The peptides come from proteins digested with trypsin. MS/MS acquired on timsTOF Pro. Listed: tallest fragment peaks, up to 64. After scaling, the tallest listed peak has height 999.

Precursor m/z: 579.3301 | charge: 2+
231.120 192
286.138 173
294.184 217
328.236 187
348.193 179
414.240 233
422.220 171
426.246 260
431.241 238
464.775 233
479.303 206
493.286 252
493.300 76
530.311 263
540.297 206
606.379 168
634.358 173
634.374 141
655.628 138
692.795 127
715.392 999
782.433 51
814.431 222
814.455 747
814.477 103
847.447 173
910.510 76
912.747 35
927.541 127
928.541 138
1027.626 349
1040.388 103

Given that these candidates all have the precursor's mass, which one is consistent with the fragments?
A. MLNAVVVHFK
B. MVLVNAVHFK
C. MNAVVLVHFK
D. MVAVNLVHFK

(B)

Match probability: 0.99
Assigned peaks:
b2 231.12
y2 294.18
NAVH internal 422.22
y3 431.24
y4 530.31
y6 715.39
y7 814.46
b8-NH3 847.45
y8-NH3 910.51
y8 927.54
y8 isotope 928.54